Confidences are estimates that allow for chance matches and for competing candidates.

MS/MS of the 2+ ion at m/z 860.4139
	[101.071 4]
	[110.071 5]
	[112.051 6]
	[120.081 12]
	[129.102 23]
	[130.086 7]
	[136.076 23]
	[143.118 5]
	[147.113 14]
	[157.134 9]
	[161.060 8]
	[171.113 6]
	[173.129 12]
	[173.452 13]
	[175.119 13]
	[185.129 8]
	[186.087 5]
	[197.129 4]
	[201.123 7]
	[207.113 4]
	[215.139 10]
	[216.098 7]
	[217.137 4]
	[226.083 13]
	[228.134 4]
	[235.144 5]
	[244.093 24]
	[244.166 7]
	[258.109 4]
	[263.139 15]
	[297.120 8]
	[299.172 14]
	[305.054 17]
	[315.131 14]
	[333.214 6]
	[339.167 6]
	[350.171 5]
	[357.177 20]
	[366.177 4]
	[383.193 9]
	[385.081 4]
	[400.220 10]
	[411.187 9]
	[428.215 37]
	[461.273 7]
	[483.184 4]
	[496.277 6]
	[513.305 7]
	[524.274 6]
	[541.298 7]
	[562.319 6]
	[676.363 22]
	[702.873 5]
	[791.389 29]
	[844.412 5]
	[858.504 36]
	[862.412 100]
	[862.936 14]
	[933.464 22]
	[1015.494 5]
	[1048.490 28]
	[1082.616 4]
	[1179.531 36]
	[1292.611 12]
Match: LANEIMDAAN[Deamidated]NTGASVK (95%)
Modifications: deamidation on N10
Molecular formula: C70H118N20O28S
Calculated mass: 1718.8145 Da
Precursor mass error: -0.7 ppm
Cleavages seen: 12 of 16
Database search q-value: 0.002
Residues the ladder does not order: L1-A2, G13-A14, S15-V16
Fragment annotation:
b4: 428.215
y12: 1179.531
y8: 791.389
y11: 1048.490
internal NE: 244.093
y1-H2O: 129.102
y10: 933.464
y7: 676.363
internal NEI: 357.177
y1: 147.113
b3: 299.172
internal ANE: 315.131
internal NE-H2O: 226.083
y13: 1292.611
a4: 400.220
a2: 157.134
b4-NH3: 411.187
b2: 185.129
internal ANE-H2O: 297.120
y1-NH3: 130.086
internal NT: 216.098
y5: 461.273
a5: 513.305
b5: 541.298
internal NEI-H2O: 339.167
y3: 333.214
y6: 562.319
b5-NH3: 524.274
internal AN: 186.087
y9-H2O: 844.412
internal DAA: 258.109

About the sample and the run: The sample: organism: mouse cecal microbiota; treatment: 100% U-13C glucose labelling; medium: deoxygenated M9 medium with 0.3 g/L sodium thioglycolate; setting: anaerobic incubation. Enzyme used for proteolysis: trypsin. MS2 spectra: HCD, acquired on Orbitrap Fusion Lumos.